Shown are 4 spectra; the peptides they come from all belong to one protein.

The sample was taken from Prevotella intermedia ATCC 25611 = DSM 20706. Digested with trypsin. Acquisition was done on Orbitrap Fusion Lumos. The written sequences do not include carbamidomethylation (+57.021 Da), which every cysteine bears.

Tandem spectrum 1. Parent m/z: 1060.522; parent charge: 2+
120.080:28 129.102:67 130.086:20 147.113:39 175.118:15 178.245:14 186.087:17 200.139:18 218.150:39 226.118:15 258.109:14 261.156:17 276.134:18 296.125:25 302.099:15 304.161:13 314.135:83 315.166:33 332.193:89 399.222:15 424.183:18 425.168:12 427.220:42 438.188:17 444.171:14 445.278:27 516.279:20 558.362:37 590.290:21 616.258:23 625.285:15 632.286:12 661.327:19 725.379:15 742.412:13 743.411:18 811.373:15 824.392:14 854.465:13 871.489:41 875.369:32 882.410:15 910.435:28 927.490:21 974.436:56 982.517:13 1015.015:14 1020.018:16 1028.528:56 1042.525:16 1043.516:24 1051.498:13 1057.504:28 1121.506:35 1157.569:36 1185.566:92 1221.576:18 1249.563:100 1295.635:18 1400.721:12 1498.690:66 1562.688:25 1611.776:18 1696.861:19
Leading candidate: M[Oxidation]NVRDNEVFQPTDLINAK
Certainty: 99%
Annotation:
* 120.080 = immonium F
* 129.102 = y(1)-H2O
* 130.086 = y(1)-NH3
* 147.113 = y(1)
* 200.139 = y(2)-H2O
* 218.150 = y(2)
* 296.125 = internal PTD-H2O
* 314.135 = internal PTD
* 315.166 = y(3)-NH3
* 332.193 = y(3)
* 427.220 = internal PTDL
* 445.278 = y(4)
* 558.362 = y(5)
* 625.285 = b(10)++
* 632.286 = b(5)
* 811.373 = b(7)-CH4SO
* 854.465 = y(8)-NH3
* 871.489 = y(8)
* 875.369 = b(7)
* 910.435 = b(8)-CH4SO
* 974.436 = b(8)
* 982.517 = y(9)-NH3
* 1028.528 = parent-CH4SO++
* 1057.504 = b(9)-CH4SO
* 1121.506 = b(9)
* 1185.566 = b(10)-CH4SO
* 1221.576 = a(10)
* 1249.563 = b(10)
* 1498.690 = b(13)-CH4SO
* 1562.688 = b(13)
* 1611.776 = b(14)-CH4SO
Likely interfering peptide: DGEAKDFFLM[Oxidation]QYAGSNANK [z=2] - y(2) 261.156, b(3) 302.099, y(6) 590.290, b(6) 616.258, y(7) 661.327, y(8) 824.392

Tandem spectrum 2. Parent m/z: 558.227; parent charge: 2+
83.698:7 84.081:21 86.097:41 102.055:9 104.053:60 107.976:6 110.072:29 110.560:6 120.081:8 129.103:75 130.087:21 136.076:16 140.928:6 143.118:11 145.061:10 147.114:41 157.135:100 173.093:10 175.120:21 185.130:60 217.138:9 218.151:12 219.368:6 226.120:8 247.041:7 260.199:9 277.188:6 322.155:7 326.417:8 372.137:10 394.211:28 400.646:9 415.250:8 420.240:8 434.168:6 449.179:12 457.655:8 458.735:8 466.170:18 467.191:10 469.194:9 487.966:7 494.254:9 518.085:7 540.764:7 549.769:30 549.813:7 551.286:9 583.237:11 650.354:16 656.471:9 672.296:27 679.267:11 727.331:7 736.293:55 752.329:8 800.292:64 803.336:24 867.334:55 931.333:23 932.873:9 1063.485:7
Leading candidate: ALMGCNM[Oxidation]M[Oxidation]R
Certainty: 99%
Annotation:
* 86.097 = immonium L/I
* 104.053 = immonium M
* 157.135 = a(2)
* 175.120 = y(1)
* 185.130 = b(2)
* 322.155 = y(2)
* 372.137 = y(5)++
* 400.646 = y(6)++
* 434.168 = y(7)-CH4SO++
* 457.655 = y(7)-NH3++
* 466.170 = y(7)++
* 469.194 = y(3)
* 583.237 = y(4)
* 679.267 = y(5)-CH4SO
* 736.293 = y(6)-CH4SO
* 800.292 = y(6)
* 867.334 = y(7)-CH4SO
* 931.333 = y(7)
Likely interfering peptide: EAEHVEGFAK [z=2] - y(1) 147.114, y(2) 218.151, b(4) 467.191, y(5) 551.286, y(6) 650.354, b(7) 752.329

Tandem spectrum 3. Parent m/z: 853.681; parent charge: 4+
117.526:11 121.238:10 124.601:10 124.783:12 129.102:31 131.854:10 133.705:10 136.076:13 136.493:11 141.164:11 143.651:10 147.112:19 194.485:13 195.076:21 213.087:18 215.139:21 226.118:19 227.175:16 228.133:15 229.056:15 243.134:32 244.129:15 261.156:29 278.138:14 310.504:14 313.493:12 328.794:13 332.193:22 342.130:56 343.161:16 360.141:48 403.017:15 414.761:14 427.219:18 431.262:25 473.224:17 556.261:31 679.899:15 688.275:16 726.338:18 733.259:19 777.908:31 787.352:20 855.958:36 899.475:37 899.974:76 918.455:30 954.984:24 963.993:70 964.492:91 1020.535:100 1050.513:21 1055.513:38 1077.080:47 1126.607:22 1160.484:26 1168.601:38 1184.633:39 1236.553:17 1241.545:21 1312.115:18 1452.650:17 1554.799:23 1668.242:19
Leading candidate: ETEITDENLDVILESGVSSVLLHKDEDVANK
Certainty: 99%
Annotation:
* 129.102 = y(1)-H2O
* 147.112 = y(1)
* 213.087 = b(2)-H2O
* 215.139 = internal IT
* 227.175 = internal IL
* 228.133 = internal NL
* 243.134 = internal EI
* 244.129 = y(2)-NH3
* 261.156 = y(2)
* 332.193 = y(3)
* 342.130 = b(3)-H2O
* 343.161 = internal NLD
* 360.141 = b(3)
* 431.262 = y(4)
* 473.224 = b(4)
* 556.261 = b(5)-H2O
* 777.908 = y(14)++
* 855.958 = y(16)++
* 899.475 = y(17)++
* 899.974 = y(17)++ M+1
* 918.455 = y(8)
* 954.984 = y(18)-H2O++
* 963.993 = y(18)++
* 964.492 = y(18)++ M+1
* 1020.535 = y(19)++
* 1055.513 = y(9)
* 1077.080 = y(20)++
* 1126.607 = y(21)++
* 1160.484 = b(10)
* 1168.601 = y(10)
* 1241.545 = b(11)-H2O
* 1554.799 = y(14)

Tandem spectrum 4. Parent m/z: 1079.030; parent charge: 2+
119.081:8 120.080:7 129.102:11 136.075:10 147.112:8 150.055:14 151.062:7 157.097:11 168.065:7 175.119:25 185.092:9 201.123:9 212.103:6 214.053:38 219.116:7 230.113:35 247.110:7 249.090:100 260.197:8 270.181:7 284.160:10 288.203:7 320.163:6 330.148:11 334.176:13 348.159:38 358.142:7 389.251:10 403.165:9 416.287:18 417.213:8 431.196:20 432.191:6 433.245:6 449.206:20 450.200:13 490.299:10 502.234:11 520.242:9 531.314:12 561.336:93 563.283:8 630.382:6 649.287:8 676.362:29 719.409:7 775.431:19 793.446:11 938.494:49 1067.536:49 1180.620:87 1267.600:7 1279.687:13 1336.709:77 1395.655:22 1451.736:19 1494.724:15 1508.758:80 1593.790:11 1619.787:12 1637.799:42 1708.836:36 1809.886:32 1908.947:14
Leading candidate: TM[Oxidation]VTAEGDGVIEYVDATTIR
Certainty: 90%
Annotation:
* 129.102 = internal GV-CO
* 136.075 = immonium Y
* 157.097 = internal GV
* 175.119 = y(1)
* 185.092 = b(2)-CH4SO
* 201.123 = internal VT
* 219.116 = internal M[Oxidation]V-CO
* 247.110 = internal M[Oxidation]V
* 249.090 = b(2)
* 270.181 = internal GVI
* 284.160 = b(3)-CH4SO
* 288.203 = y(2)
* 320.163 = a(3)
* 330.148 = b(3)-H2O
* 348.159 = b(3)
* 389.251 = y(3)
* 431.196 = b(4)-H2O
* 449.206 = b(4)
* 490.299 = y(4)
* 502.234 = b(5)-H2O
* 520.242 = b(5)
* 561.336 = y(5)
* 649.287 = b(6)
* 676.362 = y(6)
* 775.431 = y(7)
* 938.494 = y(8)
* 1067.536 = y(9)
* 1180.620 = y(10)
* 1279.687 = y(11)
* 1336.709 = y(12)
* 1451.736 = y(13)
* 1508.758 = y(14)
* 1619.787 = y(15)-H2O
* 1637.799 = y(15)
* 1708.836 = y(16)
* 1809.886 = y(17)
* 1908.947 = y(18)

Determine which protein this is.
DNA-directed RNA polymerase (rpoB, K4LMZ7).

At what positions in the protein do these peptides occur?
ETEITDENLDVILESGVSSVLLHKDEDVANK (262-292), MNVRDNEVFQPTDLINAK (428-445), ALMGCNMMR (631-639), TMVTAEGDGVIEYVDATTIR (666-685).

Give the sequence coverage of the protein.
That is 78 of 747 residues, so 10%.